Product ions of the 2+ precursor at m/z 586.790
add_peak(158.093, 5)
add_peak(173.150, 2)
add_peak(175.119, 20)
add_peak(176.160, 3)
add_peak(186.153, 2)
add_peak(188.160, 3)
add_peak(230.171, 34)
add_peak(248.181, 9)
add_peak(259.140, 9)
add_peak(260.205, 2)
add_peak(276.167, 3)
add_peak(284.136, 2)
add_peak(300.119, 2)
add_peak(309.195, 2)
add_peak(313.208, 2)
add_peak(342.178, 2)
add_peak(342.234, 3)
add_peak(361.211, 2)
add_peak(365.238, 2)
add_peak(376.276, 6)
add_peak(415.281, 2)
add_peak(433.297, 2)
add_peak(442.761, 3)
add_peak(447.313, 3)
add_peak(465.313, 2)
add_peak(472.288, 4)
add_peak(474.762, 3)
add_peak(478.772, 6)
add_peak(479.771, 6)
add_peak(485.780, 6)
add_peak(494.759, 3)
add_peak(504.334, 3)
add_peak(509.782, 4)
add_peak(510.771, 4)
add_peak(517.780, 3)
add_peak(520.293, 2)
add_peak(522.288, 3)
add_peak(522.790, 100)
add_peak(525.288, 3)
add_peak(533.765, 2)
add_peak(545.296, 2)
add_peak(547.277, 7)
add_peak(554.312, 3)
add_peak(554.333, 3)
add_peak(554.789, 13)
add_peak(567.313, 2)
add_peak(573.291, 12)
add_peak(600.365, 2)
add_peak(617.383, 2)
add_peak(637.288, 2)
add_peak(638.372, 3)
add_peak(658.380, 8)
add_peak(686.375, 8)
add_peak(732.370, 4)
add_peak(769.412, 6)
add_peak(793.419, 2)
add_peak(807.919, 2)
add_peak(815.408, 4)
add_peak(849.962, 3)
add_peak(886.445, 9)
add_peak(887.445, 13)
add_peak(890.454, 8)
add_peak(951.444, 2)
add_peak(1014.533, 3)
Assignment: (+229.16)-MM(+15.99)EIM(+15.99)TR
Confidence: medium, 80%
Lower-ranked matches: (+229.16)-M(+15.99)M(+15.99)EIMTR, very low, 5%
The peaks do not settle the modification site.
Peak labels, assuming the first: {"230.171": "tag ion", "175.119": "y_1+", "554.789": "precursor-CH4SO++", "573.291": "b_3-CH4SO+", "259.140": "y_2-NH3+", "686.375": "b_4-CH4SO+", "158.093": "y_1-NH3+", "732.370": "b_4-H2O+", "472.288": "y_4-CH4SO+", "276.167": "y_2+", "637.288": "b_3+", "361.211": "b_1+"}

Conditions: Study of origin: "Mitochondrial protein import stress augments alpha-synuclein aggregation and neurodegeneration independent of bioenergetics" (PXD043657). Sampled organism(s): Mus musculus. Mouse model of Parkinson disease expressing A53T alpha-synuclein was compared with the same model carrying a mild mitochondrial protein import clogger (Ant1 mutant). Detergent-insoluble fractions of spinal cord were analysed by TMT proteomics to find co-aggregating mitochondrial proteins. Recorded for this sample: material: spinal cord, Triton X-100 insoluble fraction; extract: 0.5% Triton X-100 insoluble fraction. The digesting enzyme was trypsin. Data were collected on Orbitrap Fusion Lumos.